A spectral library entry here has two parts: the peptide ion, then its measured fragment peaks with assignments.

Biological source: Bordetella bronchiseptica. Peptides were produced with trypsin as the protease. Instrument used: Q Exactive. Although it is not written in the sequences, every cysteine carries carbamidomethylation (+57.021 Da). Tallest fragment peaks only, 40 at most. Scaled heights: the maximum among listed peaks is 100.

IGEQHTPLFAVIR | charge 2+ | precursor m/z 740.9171
x 101.072 | relInt 19.7 | ann immonium Q
x 102.056 | relInt 18.0 | ann immonium E
x 104.053 | relInt 21.6
x 110.072 | relInt 59.1 | ann immonium H
x 115.087 | relInt 9.7
x 120.081 | relInt 38.8 | ann immonium F
x 129.066 | relInt 13.6
x 129.102 | relInt 32.0
x 130.086 | relInt 17.1
x 136.076 | relInt 73.4
x 141.103 | relInt 8.8
x 143.118 | relInt 10.5 | ann a2
x 147.113 | relInt 17.8
x 157.133 | relInt 9.1
x 158.093 | relInt 9.8 | ann y1-NH3
x 159.076 | relInt 11.3 | ann int GE-CO
x 169.097 | relInt 9.0
x 171.112 | relInt 22.3 | ann b2
x 175.119 | relInt 57.1 | ann y1
x 187.071 | relInt 10.0 | ann int GE
x 211.144 | relInt 11.9 | ann int PL
x 213.160 | relInt 9.4 | ann int VI
x 223.108 | relInt 8.9
x 232.141 | relInt 15.2
x 239.114 | relInt 9.1 | ann int HT
x 245.095 | relInt 9.0
x 258.108 | relInt 8.7 | ann int EQ
x 288.203 | relInt 9.1 | ann y2
x 300.155 | relInt 16.7 | ann b3
x 301.187 | relInt 9.7
x 302.154 | relInt 19.7
x 315.129 | relInt 10.4 | ann int GEQ
x 537.280 | relInt 14.6 | ann a5
x 565.273 | relInt 12.7 | ann b5
x 666.321 | relInt 16.3 | ann b6
x 815.515 | relInt 100.0 | ann y7
x 855.433 | relInt 19.4
x 916.562 | relInt 40.3 | ann y8
x 919.433 | relInt 14.0
x 1053.621 | relInt 23.0 | ann y9
Est. probability: 0.99

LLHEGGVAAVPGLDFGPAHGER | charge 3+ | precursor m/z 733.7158
x 101.071 | relInt 16.0
x 102.055 | relInt 10.5 | ann immonium E
x 110.071 | relInt 65.8 | ann immonium H
x 120.081 | relInt 49.1 | ann immonium F
x 129.066 | relInt 13.2
x 129.103 | relInt 32.0
x 130.086 | relInt 10.7
x 136.076 | relInt 100.0
x 136.085 | relInt 11.2
x 147.112 | relInt 17.9
x 155.081 | relInt 33.6 | ann int PG
x 173.128 | relInt 17.0
x 175.119 | relInt 45.0 | ann y1
x 185.166 | relInt 15.6
x 197.129 | relInt 11.3 | ann int VP
x 199.181 | relInt 10.9 | ann a2
x 201.123 | relInt 15.0
x 215.139 | relInt 21.9
x 223.108 | relInt 10.8
x 243.133 | relInt 33.8
x 249.160 | relInt 11.3
x 267.108 | relInt 13.6 | ann int HE
x 268.164 | relInt 13.7 | ann int AVP
x 361.181 | relInt 16.5 | ann y3
x 364.234 | relInt 19.0 | ann b3
x 383.191 | relInt 38.3 | ann int PGLD
x 622.291 | relInt 12.7
x 666.329 | relInt 24.7 | ann y6
x 706.386 | relInt 22.0 | ann b7
x 723.348 | relInt 37.6 | ann y7
x 777.428 | relInt 33.2 | ann b8
x 778.421 | relInt 10.6
x 848.470 | relInt 37.1 | ann b9
x 870.418 | relInt 30.4 | ann y8
x 947.523 | relInt 19.5 | ann b10
x 985.446 | relInt 16.9 | ann y9
x 1108.565 | relInt 18.4
x 1109.579 | relInt 39.7
x 1252.612 | relInt 47.4 | ann y12
x 1254.596 | relInt 12.9
Est. probability: 0.99

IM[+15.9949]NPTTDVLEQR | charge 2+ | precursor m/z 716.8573
x 104.054 | relInt 14.1 | ann immonium M
x 110.072 | relInt 52.8
x 120.081 | relInt 12.0
x 129.103 | relInt 35.3
x 130.087 | relInt 11.5
x 136.076 | relInt 29.7
x 147.113 | relInt 19.1
x 175.091 | relInt 18.0
x 175.119 | relInt 18.8 | ann y1
x 180.102 | relInt 100.0
x 195.090 | relInt 9.9
x 197.129 | relInt 20.3 | ann b2-CH4SO
x 199.181 | relInt 20.1
x 203.085 | relInt 12.8
x 215.140 | relInt 20.8
x 217.065 | relInt 9.1
x 233.129 | relInt 9.5 | ann a2
x 243.135 | relInt 11.3
x 244.098 | relInt 12.8
x 261.127 | relInt 46.0 | ann b2
x 262.086 | relInt 13.4
x 303.178 | relInt 20.9 | ann y2
x 311.172 | relInt 14.9 | ann b3-CH4SO
x 375.171 | relInt 12.0 | ann b3
x 379.203 | relInt 12.7
x 407.229 | relInt 19.8
x 431.261 | relInt 9.9
x 432.221 | relInt 10.1 | ann y3
x 537.278 | relInt 16.6
x 545.303 | relInt 9.8 | ann y4
x 644.374 | relInt 20.1 | ann y5
x 645.363 | relInt 10.0
x 759.401 | relInt 10.3 | ann y6
x 860.446 | relInt 13.4 | ann y7
x 898.443 | relInt 10.7
x 903.489 | relInt 14.3
x 961.487 | relInt 11.6 | ann y8
x 1054.530 | relInt 16.8
x 1058.550 | relInt 52.6 | ann y9
x 1172.594 | relInt 36.3 | ann y10
Est. probability: 0.99

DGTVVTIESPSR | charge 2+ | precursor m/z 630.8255
x 110.072 | relInt 7.8
x 120.081 | relInt 9.2
x 129.103 | relInt 28.3
x 136.076 | relInt 6.5
x 147.113 | relInt 5.6
x 155.118 | relInt 6.9
x 171.150 | relInt 8.6
x 173.056 | relInt 7.9 | ann b2
x 173.129 | relInt 8.9 | ann int TV-CO
x 175.119 | relInt 22.4 | ann y1
x 183.114 | relInt 7.2 | ann int TV-H2O
x 187.145 | relInt 17.8 | ann int TI-CO
x 201.123 | relInt 15.5 | ann int TV
x 210.088 | relInt 7.8
x 215.139 | relInt 6.2 | ann int TI
x 228.098 | relInt 19.8
x 229.118 | relInt 7.1
x 230.078 | relInt 5.8
x 238.082 | relInt 9.5
x 240.134 | relInt 6.5
x 246.108 | relInt 11.7 | ann a3
x 256.093 | relInt 75.1 | ann b3-H2O
x 263.069 | relInt 7.8
x 274.103 | relInt 55.7 | ann b3
x 327.167 | relInt 21.8
x 342.177 | relInt 14.9 | ann y3-NH3
x 345.177 | relInt 5.6 | ann a4
x 355.161 | relInt 42.2 | ann b4-H2O
x 359.204 | relInt 12.5 | ann y3
x 373.171 | relInt 15.2 | ann b4
x 446.236 | relInt 38.0 | ann y4
x 575.279 | relInt 30.6 | ann y5
x 688.362 | relInt 28.7 | ann y6
x 726.424 | relInt 19.4
x 789.411 | relInt 100.0 | ann y7
x 813.457 | relInt 10.6
x 884.495 | relInt 8.4
x 888.479 | relInt 79.2 | ann y8
x 919.426 | relInt 9.7
x 987.547 | relInt 15.2 | ann y9
Est. probability: 0.99